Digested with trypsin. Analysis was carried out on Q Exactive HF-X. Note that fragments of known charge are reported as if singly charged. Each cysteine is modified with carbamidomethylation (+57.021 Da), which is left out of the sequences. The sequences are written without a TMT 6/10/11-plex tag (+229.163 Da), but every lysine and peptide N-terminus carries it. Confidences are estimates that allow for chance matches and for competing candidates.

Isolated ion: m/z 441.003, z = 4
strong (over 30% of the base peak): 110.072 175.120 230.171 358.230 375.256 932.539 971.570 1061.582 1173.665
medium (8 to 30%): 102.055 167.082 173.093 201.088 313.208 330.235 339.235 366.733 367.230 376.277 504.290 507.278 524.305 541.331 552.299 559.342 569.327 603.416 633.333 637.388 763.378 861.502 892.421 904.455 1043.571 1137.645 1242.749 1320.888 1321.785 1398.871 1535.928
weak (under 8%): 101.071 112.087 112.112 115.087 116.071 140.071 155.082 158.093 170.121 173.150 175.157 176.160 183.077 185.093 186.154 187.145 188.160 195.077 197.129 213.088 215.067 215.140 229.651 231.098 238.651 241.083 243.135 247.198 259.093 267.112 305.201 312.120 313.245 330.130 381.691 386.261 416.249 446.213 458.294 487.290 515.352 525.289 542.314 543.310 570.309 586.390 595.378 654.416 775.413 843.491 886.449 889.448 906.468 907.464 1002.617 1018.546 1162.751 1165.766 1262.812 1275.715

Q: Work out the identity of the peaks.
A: y1 at 175.120, y3 at 603.416, y4^2 at 366.733, y5 at 861.502, y6 at 932.539, y7 at 1061.582, y9 at 1275.715, b1 at 358.230, y1-17 at 158.093, y2-17 at 515.352, y3-17 at 586.390, y5-18 at 843.491, y7-18 at 1043.571, b3-18 at 569.327, b3-17 at 570.309, a1 at 330.235, a2 at 458.294, a3 at 559.342, int. EAE-18 at 312.120, int. EAE at 330.130, Q immonium at 101.071, E immonium at 102.055, R-17 immonium at 112.087, intact tag at 230.171

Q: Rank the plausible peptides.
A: QQTLEAEEAKR
Estimated confidence: very high